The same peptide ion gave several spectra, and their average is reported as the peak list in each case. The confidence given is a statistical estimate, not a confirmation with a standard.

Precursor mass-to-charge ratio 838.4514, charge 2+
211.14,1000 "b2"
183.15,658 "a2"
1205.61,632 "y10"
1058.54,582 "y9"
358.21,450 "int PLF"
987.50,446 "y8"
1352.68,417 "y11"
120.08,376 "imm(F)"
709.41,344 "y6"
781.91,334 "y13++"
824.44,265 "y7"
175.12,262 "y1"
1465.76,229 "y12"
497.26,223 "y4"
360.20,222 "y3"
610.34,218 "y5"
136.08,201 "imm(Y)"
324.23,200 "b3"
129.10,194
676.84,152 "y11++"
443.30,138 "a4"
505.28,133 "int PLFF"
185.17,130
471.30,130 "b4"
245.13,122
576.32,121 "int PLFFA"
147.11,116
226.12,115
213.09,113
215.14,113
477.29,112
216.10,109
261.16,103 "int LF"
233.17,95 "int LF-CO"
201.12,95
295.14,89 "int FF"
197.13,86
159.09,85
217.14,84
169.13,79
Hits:
* IPLFFAYDVLHGQR	99%
Modified residues: none
Cleavages seen: 12 of 13
Species: Escherichia coli

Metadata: The sample was taken from Escherichia coli. Fragmentation used: HCD.